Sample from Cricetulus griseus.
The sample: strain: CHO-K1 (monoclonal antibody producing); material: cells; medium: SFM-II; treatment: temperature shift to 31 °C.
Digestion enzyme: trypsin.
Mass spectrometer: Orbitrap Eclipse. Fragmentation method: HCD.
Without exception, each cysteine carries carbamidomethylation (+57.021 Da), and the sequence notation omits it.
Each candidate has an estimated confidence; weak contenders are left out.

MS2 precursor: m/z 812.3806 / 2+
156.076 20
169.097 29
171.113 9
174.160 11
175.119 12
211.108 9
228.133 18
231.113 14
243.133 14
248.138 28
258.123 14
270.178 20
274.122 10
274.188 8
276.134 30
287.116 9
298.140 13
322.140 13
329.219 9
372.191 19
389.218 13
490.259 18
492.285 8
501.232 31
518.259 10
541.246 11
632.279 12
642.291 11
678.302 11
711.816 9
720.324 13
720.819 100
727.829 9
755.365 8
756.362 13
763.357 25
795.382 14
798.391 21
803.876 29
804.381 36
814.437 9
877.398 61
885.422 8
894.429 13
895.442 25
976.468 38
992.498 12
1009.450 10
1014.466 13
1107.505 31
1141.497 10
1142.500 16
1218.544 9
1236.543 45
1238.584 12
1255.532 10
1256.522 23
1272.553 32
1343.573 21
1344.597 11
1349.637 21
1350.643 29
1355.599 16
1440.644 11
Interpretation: LAPAEEEELTCFSK
Estimated probability: 90%
Elemental formula: C70H110N16O26S
Calculated monoisotopic mass: 1622.7498 Da
Precursor mass error: -1.9 ppm
Share of listed intensity explained: 11%
Backbone bonds with an ion: 5 of 13
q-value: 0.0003
Organism: Cricetulus griseus
Observed mass: 1622.747 Da
Residues whose order the peaks leave open: L1-A2, P3-E5, C11-K14
What each peak is: 541.246 = y4 | 642.291 = y5 | 755.365 = y6 | 1142.500 = y9 | 720.324 = y12++ | 711.816 = y12-NH3++ | 803.876 = precursor-NH3++ | 804.381 = precursor-NH3++ M+1